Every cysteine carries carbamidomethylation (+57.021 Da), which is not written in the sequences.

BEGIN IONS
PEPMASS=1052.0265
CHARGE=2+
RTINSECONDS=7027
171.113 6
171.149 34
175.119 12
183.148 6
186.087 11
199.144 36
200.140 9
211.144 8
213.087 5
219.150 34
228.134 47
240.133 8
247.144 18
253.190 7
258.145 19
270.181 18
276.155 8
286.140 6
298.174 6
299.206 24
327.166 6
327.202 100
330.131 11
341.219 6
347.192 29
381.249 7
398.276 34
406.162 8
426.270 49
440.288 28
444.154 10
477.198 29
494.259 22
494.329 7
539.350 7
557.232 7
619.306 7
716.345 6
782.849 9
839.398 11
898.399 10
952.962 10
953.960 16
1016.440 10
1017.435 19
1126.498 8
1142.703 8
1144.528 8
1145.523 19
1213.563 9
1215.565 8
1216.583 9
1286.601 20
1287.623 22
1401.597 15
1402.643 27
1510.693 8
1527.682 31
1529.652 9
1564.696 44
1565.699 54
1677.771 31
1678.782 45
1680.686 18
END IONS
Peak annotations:
171.113,VA internal
171.149,a2
199.144,b2
200.140,AK internal
228.134,VAG internal
258.145,y2-H2O
270.181,b3
276.155,y2
299.206,a4
327.202,b4
341.219,AGVI internal
347.192,y3
398.276,a5
426.270,b5
494.259,y4
539.350,b6
782.849,y13²⁺
839.398,y14²⁺
952.962,y17²⁺
1016.440,y8
1144.528,y9
1215.565,y10
1286.601,y11
1564.696,y13
1565.699,y13 M+1
1677.771,y14
1678.782,y14 M+1
Candidate: VVAGVIYDAAKDEMFFAEK
Confidence in the match: very high, 99%
PTMs: none; Formula: C97H147N21O29S; Calculated mass: 2102.0394 Da; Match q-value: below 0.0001; Protein: Inositol-1-monophosphatase (SPO3012, Q5LP40); Protein positions: 113-131; Organism: Ruegeria pomeroyi

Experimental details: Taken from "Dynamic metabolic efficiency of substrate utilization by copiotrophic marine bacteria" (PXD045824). The study covers Alteromonas macleodii and Ruegeria pomeroyi DSS-3. Sample details: strain: DSS-3; material: cells; medium: acetate. Proteins were subjected to digestion with trypsin. For these measurements the instrument was Orbitrap Fusion.